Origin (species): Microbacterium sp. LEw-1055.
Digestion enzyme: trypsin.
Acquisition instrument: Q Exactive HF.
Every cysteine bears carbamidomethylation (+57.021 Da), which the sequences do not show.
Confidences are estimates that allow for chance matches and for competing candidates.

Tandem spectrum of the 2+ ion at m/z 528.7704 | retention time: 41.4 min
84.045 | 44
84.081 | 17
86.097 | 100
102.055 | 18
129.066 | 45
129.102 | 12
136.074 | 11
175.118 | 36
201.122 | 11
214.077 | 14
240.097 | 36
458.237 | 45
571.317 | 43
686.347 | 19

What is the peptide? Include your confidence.
* EQIDIGPER 99%

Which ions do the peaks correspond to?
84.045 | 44 imm(E-H2O)
84.081 | 17 ?
86.097 | 100 imm(L/I)
102.055 | 18 a1+
129.066 | 45 ?
129.102 | 12 ?
136.074 | 11 ?
175.118 | 36 y1+
201.122 | 11 ?
214.077 | 14 ?
240.097 | 36 b2-H2O+
458.237 | 45 y4+
571.317 | 43 y5+
686.347 | 19 y6+

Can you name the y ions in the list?
y1, y4, y5 and y6.

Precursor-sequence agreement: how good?
Error in ppm: +1.4 (calculated m/z 528.7696).

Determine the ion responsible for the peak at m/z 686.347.
m/z 686.347 is identified as y6+, representing the last 6 residues (DIGPER), charge 1+.

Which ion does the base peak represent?
That's imm(L/I) at m/z 86.097, in other words the immonium ion of leucine or isoleucine.